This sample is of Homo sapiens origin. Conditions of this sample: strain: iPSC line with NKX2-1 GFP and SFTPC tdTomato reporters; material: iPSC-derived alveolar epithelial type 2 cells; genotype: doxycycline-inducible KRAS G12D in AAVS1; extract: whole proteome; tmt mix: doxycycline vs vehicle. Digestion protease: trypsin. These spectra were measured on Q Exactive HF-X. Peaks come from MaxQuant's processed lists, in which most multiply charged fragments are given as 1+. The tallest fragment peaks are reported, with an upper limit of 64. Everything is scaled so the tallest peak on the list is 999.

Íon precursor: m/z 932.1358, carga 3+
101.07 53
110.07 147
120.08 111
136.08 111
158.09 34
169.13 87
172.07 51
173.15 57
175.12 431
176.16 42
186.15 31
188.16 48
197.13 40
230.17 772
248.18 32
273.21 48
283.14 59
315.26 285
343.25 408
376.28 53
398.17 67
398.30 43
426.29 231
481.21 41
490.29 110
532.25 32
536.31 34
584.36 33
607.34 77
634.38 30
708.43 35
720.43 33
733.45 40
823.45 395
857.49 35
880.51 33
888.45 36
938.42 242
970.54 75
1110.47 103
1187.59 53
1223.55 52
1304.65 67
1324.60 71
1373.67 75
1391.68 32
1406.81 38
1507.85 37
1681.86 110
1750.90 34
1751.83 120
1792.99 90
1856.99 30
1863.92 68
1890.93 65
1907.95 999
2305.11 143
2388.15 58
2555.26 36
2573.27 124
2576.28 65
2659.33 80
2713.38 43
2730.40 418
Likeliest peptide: [TMT6plex]-LM[Oxidation]PGQDPEK[TMT6plex]TIGDMFQNQDR (prob. 99%)
PTMs: a TMT 6/10/11-plex tag on the N-terminus, oxidation on M2 and a TMT 6/10/11-plex tag on K9
Calculated mass: 2793.3831 Da
Mass error: +0.9 ppm
Explained intensity: 68%
Backbone bonds with an ion: 10 of 19
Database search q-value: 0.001
Taxon: Homo sapiens
Measured neutral mass: 2793.386 Da
Residues the ladder does not order: P3-D6, P7-E8, G12-D13, M14-Q16, N17-D19
Explained peaks:
* 175.12 = y1
* 532.25 = y4
* 938.42 = y7
* 1110.47 = y9
* 1223.55 = y10
* 1324.60 = y11
* 1681.86 = y12
* 1907.95 = y14
* 2305.11 = y18
* 343.25 = b1
* 490.29 = b2
* 1856.99 = b13
* 158.09 = y1-NH3
* 1890.93 = y14-NH3
* 2388.15 = y19-CH4SO
* 426.29 = b2-CH4SO
* 708.43 = b5-CH4SO
* 823.45 = b6-CH4SO
* 1406.81 = b9-CH4SO
* 1507.85 = b10-CH4SO
* 1792.99 = b13-CH4SO
* 315.26 = a1
* 283.14 = internal-PGQ
* 398.17 = internal-PGQD
* 584.36 = internal-PEK[TMT6plex]
* 101.07 = imm. Q
* 120.08 = imm. F
* 230.17 = intact tag